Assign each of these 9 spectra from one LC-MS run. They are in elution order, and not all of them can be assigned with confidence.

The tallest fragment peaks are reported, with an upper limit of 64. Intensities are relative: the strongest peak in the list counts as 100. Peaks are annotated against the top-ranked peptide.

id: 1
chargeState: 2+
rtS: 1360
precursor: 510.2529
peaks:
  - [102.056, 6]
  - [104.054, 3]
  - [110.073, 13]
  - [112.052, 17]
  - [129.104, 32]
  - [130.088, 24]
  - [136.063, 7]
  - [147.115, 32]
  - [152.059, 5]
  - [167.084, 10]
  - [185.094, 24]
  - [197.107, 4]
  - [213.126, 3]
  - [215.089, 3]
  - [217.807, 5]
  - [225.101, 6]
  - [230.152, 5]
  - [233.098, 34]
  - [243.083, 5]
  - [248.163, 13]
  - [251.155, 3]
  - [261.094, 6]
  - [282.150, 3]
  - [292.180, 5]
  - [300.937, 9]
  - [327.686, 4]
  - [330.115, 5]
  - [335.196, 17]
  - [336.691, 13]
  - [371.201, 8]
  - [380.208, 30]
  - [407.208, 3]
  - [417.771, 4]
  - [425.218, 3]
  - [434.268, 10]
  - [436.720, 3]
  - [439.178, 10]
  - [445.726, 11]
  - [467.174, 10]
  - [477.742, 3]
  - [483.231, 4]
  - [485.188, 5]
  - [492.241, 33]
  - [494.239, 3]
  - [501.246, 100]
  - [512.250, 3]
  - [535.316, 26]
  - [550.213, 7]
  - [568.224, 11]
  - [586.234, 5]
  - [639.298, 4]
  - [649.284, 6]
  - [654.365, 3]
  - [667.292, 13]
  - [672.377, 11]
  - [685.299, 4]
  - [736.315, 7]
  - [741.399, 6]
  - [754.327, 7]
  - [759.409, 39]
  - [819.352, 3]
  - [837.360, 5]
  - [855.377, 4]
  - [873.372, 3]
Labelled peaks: [(501.246, "precursor-H2O++"), (759.409, "y7+"), (233.098, "a2+"), (129.104, "y1-H2O+"), (147.115, "y1+"), (380.208, "y7++"), (535.316, "y5+"), (130.088, "y1-NH3+"), (335.196, "y3+"), (110.073, "imm H"), (248.163, "y2+"), (667.292, "b6-H2O+"), (336.691, "y6++"), (568.224, "b5-H2O+"), (672.377, "y6+"), (445.726, "y8++"), (467.174, "b4-H2O+"), (434.268, "y4+"), (371.201, "y7-H2O++"), (754.327, "b7-H2O+"), (102.056, "a1+"), (261.094, "b2+"), (741.399, "y7-H2O+"), (225.101, "int(SH)"), (243.083, "b2-H2O+"), (586.234, "b5+"), (230.152, "y2-H2O+"), (485.188, "b4+"), (330.115, "b3-H2O+"), (327.686, "y6-H2O++"), (197.107, "int(SH-CO)"), (855.377, "b8-H2O+"), (685.299, "b6+"), (425.218, "int(SHTV)"), (436.720, "y8-H2O++"), (654.365, "y6-H2O+"), (104.054, "imm M")]
Proposed sequence: EMSHTVSTK, very strong

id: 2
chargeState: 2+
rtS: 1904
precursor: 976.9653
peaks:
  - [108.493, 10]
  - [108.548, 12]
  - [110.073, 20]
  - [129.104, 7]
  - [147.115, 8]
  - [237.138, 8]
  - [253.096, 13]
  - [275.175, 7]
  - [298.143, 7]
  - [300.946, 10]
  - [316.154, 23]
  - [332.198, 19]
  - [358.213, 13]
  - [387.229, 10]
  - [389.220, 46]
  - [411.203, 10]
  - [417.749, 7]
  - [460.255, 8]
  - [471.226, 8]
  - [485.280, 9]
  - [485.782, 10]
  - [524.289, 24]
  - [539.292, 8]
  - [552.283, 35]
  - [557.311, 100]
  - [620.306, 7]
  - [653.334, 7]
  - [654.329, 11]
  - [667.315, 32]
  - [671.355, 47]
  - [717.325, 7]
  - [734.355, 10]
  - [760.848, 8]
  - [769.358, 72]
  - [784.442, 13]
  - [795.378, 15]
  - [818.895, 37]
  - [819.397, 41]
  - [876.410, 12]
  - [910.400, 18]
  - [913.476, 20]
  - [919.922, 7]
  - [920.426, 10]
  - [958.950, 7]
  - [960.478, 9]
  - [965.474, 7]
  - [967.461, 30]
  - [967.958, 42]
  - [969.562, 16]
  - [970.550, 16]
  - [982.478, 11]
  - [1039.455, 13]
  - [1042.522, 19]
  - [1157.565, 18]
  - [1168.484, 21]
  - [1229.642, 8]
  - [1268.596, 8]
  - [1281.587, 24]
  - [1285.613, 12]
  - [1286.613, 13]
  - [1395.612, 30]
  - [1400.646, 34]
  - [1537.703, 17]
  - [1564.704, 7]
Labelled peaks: [(557.311, "y6+"), (769.358, "y14++"), (671.355, "y7+"), (389.220, "y4+"), (967.958, "precursor-NH3++"), (819.397, "y15++ isotope"), (818.895, "y15++"), (552.283, "b5+"), (1400.646, "y13+"), (667.315, "b6+"), (1395.612, "b12+"), (967.461, "precursor-H2O++"), (524.289, "a5+"), (1281.587, "b11+"), (316.154, "b3+"), (1168.484, "b10+"), (110.073, "imm H"), (913.476, "y9+"), (332.198, "y3+"), (1042.522, "y10+"), (1157.565, "y11+"), (910.400, "b8+"), (1537.703, "y14+"), (795.378, "b7+"), (1286.613, "y12+ isotope"), (784.442, "y8+"), (1039.455, "b9+"), (253.096, "int(HD)"), (876.410, "y16++"), (1285.613, "y12+"), (654.329, "y7-NH3+"), (920.426, "y17++ isotope"), (411.203, "int(PAGGQ)"), (760.848, "y14-NH3++"), (460.255, "y5+"), (147.115, "y1+"), (237.138, "int(VH)"), (1268.596, "y12-NH3+"), (298.143, "b3-H2O+"), (919.922, "y17++"), (275.175, "y2+"), (129.104, "y1-H2O+")]
Proposed sequence: LSDVHDQDEEINPAGGQK at M+1, very strong

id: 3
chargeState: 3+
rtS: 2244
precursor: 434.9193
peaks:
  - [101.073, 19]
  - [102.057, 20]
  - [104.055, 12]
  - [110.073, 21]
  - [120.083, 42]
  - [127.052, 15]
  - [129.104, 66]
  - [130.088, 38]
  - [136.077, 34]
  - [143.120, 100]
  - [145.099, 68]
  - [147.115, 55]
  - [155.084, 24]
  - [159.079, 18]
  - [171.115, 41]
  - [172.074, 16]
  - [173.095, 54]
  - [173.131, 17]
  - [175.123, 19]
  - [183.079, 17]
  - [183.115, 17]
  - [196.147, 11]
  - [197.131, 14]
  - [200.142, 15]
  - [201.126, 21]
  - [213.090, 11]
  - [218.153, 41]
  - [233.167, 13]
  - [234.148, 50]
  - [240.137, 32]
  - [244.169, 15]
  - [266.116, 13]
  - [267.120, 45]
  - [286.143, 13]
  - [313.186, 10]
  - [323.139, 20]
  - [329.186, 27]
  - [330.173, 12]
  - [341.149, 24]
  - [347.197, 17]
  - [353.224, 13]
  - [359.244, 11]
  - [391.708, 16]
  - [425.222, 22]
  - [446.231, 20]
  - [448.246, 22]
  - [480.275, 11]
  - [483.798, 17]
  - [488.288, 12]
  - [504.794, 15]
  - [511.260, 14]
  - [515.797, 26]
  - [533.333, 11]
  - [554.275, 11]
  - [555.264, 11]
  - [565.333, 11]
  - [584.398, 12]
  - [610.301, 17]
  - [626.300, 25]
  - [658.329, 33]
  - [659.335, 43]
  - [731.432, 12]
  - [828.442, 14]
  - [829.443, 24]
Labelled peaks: [(145.099, "a2+"), (129.104, "y1-H2O+"), (147.115, "y1+"), (173.095, "b2+"), (130.088, "y1-NH3+"), (515.797, "y9++"), (155.084, "b2-H2O+"), (483.798, "y9-CH4SO++"), (244.169, "a3+"), (286.143, "int(VAD)"), (584.398, "y5+"), (731.432, "y6+"), (104.055, "imm M"), (480.275, "y8++"), (565.333, "y10++"), (533.333, "y10-CH4SO++")]
Proposed sequence: TAVADLM(ox)ARPLK at M+1, very strong

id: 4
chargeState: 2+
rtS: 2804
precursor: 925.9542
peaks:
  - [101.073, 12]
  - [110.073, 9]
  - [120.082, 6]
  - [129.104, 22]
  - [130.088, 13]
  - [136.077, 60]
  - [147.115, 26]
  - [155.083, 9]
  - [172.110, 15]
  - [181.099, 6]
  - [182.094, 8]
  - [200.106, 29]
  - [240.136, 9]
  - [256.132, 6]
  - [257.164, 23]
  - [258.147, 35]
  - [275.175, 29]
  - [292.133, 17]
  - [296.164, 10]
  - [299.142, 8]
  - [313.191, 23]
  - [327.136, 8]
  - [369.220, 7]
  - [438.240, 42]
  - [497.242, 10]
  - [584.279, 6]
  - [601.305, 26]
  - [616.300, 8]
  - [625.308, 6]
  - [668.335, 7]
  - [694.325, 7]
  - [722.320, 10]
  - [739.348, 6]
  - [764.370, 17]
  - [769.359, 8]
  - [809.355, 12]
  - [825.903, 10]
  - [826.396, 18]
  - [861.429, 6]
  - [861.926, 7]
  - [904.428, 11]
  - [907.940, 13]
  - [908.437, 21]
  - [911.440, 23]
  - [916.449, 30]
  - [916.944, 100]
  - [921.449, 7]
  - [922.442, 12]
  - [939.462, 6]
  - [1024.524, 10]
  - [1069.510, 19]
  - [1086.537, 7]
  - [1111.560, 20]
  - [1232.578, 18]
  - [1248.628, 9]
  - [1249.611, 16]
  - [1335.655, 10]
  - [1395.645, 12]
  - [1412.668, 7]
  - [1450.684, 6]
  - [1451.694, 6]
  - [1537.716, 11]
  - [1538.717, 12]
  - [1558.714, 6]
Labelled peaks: [(916.944, "precursor-NH3++"), (136.077, "imm Y"), (438.240, "y3+"), (258.147, "y2-NH3+"), (916.449, "precursor-H2O++"), (200.106, "b2+"), (275.175, "y2+"), (601.305, "y4+"), (147.115, "y1+"), (911.440, "y6+"), (313.191, "b3+"), (257.164, "y2-H2O+"), (129.104, "y1-H2O+"), (1111.560, "y8+"), (1069.510, "b10-NH3+"), (1232.578, "b11-NH3+"), (764.370, "y5+"), (292.133, "int(YQ)"), (1249.611, "b11+"), (172.110, "a2+"), (130.088, "y1-NH3+"), (809.355, "b8-NH3+"), (1395.645, "b12-NH3+"), (922.442, "b9-NH3+"), (1538.717, "y12+ isotope"), (101.073, "a1+"), (1537.716, "y12+"), (1024.524, "y7+"), (296.164, "b3-NH3+"), (497.242, "b5-H2O+"), (1335.655, "y10+"), (825.903, "y13++"), (722.320, "b7-NH3+"), (1248.628, "y9+"), (110.073, "imm H"), (182.094, "b2-H2O+"), (769.359, "y12++"), (299.142, "int(YY-CO)"), (616.300, "b11-H2O++"), (327.136, "int(YY)"), (921.449, "b9-H2O+"), (1412.668, "b12+"), (861.926, "y14++ isotope"), (1086.537, "b10+"), (668.335, "y10++"), (939.462, "b9+"), (625.308, "b11++"), (120.082, "imm F"), (1451.694, "y11+ isotope"), (739.348, "b7+"), (1558.714, "b13-NH3+"), (584.279, "b6-H2O+"), (861.429, "y14++"), (1450.684, "y11+")]
Proposed sequence: QALSDSHSIFYYYQK at M+1, very strong

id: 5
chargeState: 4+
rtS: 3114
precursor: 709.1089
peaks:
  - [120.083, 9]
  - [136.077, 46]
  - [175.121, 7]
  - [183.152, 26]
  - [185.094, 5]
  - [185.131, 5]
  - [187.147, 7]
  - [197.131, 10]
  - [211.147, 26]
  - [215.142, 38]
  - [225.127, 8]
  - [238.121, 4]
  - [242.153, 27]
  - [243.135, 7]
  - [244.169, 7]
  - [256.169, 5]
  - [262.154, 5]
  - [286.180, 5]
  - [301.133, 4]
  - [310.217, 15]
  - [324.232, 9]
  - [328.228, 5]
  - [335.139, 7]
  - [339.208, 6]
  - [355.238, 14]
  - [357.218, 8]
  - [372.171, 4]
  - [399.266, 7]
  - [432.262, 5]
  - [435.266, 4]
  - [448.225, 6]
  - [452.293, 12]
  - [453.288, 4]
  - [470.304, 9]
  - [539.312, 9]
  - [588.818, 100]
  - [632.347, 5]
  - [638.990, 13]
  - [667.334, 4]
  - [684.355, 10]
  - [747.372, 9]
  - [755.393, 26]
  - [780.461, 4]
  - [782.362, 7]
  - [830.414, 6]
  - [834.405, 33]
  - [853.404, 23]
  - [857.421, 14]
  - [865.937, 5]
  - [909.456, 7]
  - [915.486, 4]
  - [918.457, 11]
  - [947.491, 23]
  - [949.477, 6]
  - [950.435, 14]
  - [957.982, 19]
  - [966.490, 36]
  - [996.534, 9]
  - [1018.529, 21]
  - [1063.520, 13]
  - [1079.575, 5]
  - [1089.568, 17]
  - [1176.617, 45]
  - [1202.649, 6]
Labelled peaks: [(136.077, "imm Y"), (755.393, "b7+"), (957.982, "y17++"), (857.421, "y15-NH3++"), (638.990, "y17+++"), (918.457, "b8+"), (684.355, "b6+"), (996.534, "y8+"), (120.083, "imm F"), (539.312, "y4+"), (909.456, "y16++"), (175.121, "y1+"), (243.135, "b4++"), (830.414, "y14++"), (865.937, "y15++"), (301.133, "b2+"), (780.461, "y6+"), (667.334, "b6-NH3+"), (372.171, "b3+")]
Proposed sequence: YHALQAAYPSASFNSDITDQINHLR at M+1, very strong

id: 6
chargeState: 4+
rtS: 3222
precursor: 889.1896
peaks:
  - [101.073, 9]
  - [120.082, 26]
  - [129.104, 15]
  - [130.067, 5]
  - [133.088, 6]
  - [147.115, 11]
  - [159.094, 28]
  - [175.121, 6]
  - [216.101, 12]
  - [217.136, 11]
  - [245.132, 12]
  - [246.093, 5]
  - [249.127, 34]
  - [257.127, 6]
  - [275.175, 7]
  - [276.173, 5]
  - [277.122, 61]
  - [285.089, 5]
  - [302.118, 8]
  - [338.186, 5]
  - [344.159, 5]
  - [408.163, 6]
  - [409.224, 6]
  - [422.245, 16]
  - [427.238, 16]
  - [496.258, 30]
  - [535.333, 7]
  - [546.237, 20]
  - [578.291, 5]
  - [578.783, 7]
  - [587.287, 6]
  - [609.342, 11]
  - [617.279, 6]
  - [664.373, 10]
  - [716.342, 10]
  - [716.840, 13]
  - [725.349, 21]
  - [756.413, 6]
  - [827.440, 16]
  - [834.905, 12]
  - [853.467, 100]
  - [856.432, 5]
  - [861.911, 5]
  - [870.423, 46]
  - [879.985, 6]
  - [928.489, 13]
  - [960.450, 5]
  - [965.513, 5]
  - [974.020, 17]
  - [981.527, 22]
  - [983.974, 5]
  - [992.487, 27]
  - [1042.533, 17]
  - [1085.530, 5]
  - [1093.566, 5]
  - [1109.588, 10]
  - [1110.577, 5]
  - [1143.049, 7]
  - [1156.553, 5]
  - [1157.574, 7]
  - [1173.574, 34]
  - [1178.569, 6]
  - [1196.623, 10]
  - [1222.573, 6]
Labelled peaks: [(853.467, "y7+"), (870.423, "b16++"), (496.258, "y4+"), (159.094, "imm W"), (992.487, "b18++"), (120.082, "imm F"), (981.527, "y8+"), (427.238, "y7++"), (245.132, "int(FP)"), (216.101, "int(SQ)"), (834.905, "b15++"), (217.136, "int(FP-CO)"), (609.342, "y5+"), (1196.623, "y10+"), (1109.588, "y9+"), (101.073, "imm Q"), (302.118, "int(WD)"), (1143.049, "b20++"), (756.413, "y6+"), (175.121, "y1+"), (257.127, "int(QQ)"), (409.224, "y3+"), (1178.569, "b21++"), (617.279, "int(PFWDA)"), (344.159, "int(SQQ)"), (338.186, "y2+"), (983.974, "b18-NH3++"), (861.911, "b16-NH3++"), (1085.530, "b19++"), (276.173, "b2+")]
Proposed sequence: KFPTIM(ox)GTQHPDNANAPFWDASQQPFISAYR at M+2, strong

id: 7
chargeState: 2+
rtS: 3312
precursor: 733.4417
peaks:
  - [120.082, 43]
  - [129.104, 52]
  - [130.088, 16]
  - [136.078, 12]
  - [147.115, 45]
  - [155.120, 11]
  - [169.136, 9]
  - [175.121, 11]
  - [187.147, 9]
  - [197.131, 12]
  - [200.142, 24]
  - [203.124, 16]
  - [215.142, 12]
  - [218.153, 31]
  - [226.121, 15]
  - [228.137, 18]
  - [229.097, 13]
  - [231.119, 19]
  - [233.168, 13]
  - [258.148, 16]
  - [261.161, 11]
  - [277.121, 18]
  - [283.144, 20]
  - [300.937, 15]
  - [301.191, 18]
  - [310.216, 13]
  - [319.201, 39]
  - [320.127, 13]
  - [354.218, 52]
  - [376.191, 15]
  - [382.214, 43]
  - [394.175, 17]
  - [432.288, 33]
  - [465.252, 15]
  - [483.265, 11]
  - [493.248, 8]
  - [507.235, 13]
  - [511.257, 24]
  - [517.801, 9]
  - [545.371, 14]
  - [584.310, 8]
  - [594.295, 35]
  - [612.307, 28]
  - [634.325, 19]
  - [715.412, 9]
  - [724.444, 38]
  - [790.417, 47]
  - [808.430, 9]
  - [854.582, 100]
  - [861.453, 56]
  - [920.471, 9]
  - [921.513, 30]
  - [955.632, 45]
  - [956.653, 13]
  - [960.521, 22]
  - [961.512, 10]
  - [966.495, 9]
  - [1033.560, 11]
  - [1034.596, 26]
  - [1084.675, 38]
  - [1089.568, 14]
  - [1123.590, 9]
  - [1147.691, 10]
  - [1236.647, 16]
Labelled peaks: [(854.582, "y8+"), (354.218, "a4+"), (129.104, "y1-H2O+"), (790.417, "b8-H2O+"), (955.632, "y9+"), (147.115, "y1+"), (382.214, "b4+"), (319.201, "y3+"), (1084.675, "y10+"), (724.444, "precursor-H2O++"), (594.295, "b6-H2O+"), (432.288, "y4+"), (218.153, "y2+"), (921.513, "b9+"), (612.307, "b6+"), (1034.596, "b10+"), (511.257, "b5+"), (200.142, "y2-H2O+"), (283.144, "b3+"), (301.191, "y3-H2O+"), (130.088, "y1-NH3+"), (226.121, "b2+"), (545.371, "y5+"), (310.216, "int(PVL)"), (215.142, "int(LT)"), (197.131, "int(PV)"), (483.265, "a5+"), (1147.691, "b11+"), (808.430, "b8+"), (517.801, "b10++"), (187.147, "int(LT-CO)"), (169.136, "int(PV-CO)"), (584.310, "a6+"), (493.248, "b5-H2O+")]
Proposed sequence: KN(-nh3)GVETPVLILTAK, moderate

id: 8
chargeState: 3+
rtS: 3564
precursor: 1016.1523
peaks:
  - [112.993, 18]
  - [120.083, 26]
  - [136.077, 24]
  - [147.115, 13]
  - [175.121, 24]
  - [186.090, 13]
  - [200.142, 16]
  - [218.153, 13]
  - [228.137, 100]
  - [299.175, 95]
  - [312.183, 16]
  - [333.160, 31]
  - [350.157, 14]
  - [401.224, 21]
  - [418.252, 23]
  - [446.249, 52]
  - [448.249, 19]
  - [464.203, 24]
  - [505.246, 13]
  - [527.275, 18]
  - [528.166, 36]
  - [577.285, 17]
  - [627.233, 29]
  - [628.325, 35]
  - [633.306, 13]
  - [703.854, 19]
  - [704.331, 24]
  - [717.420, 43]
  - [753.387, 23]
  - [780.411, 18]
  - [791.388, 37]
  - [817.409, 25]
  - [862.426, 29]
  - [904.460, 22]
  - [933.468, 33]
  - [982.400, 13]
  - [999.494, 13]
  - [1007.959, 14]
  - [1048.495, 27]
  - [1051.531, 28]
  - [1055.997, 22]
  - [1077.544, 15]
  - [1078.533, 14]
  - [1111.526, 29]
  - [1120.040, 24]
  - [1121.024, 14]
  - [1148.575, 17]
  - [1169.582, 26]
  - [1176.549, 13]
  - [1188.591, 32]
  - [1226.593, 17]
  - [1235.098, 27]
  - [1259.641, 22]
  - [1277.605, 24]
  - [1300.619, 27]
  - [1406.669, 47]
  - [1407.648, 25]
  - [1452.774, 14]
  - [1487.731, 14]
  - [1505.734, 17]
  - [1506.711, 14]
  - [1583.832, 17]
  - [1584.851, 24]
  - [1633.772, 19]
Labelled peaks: [(228.137, "b2+"), (299.175, "b3+"), (446.249, "b4+"), (791.388, "y6+"), (628.325, "y5+"), (933.468, "y8+"), (333.160, "int(NAF)"), (862.426, "y7+"), (1111.526, "y19-NH3++"), (1235.098, "y21++"), (1300.619, "y22++"), (1048.495, "y9+"), (1169.582, "y20++"), (120.083, "imm F"), (136.077, "imm Y"), (464.203, "int(NAFM)"), (1277.605, "y11+"), (175.121, "y1+"), (1120.040, "y19++"), (418.252, "a4+"), (1055.997, "y18++"), (1633.772, "y14+"), (527.275, "y4+"), (1505.734, "y13+"), (1226.593, "y21-NH3++"), (577.285, "b5+"), (200.142, "a2+"), (312.183, "y2+"), (350.157, "int(AFM)"), (1176.549, "y10+"), (186.090, "int(NA)")]
Proposed sequence: INAFMMVQNTYVQVETQDAAYTTNHR at M+1, very strong

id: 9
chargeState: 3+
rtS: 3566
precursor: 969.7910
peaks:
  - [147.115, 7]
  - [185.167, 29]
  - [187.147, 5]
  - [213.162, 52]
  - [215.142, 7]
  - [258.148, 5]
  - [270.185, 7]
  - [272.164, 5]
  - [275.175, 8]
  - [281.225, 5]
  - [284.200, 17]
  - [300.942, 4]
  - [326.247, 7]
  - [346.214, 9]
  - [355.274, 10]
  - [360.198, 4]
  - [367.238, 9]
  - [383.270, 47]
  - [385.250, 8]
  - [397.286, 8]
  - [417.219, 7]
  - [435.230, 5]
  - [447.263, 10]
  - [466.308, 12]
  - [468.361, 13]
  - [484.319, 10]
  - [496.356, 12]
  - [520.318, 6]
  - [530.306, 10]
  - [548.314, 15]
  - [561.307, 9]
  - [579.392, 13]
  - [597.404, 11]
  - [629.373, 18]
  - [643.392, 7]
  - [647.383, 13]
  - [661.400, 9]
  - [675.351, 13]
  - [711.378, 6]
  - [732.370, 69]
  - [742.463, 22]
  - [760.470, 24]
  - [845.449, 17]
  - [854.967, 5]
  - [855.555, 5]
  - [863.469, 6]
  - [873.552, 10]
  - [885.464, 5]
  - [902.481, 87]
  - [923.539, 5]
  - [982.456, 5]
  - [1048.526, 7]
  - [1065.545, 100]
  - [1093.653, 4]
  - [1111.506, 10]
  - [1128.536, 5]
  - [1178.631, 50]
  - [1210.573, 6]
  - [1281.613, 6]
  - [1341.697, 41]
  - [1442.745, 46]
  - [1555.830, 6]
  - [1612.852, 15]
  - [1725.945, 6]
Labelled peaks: [(629.373, "y6-NH3+"), (147.115, "y1+"), (258.148, "y5-H2O++")]
Proposed sequence: YDSEVERLIDDSEDEDHITLSKNGK, very weak or GHEFATVTQNMDMTTLSNYLEEVM(ox)K at M+2, very weak

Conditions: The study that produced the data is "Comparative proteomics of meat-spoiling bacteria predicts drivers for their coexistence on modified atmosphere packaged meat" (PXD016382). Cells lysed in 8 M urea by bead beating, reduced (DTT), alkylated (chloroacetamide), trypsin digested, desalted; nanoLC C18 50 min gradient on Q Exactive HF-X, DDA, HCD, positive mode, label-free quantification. The sample: material: bacterial cells; medium: meat simulation medium; time: exponential growth phase. The sample was digested using trypsin. The mass spectrometer used was Q Exactive HF-X, with HCD as the fragmentation method.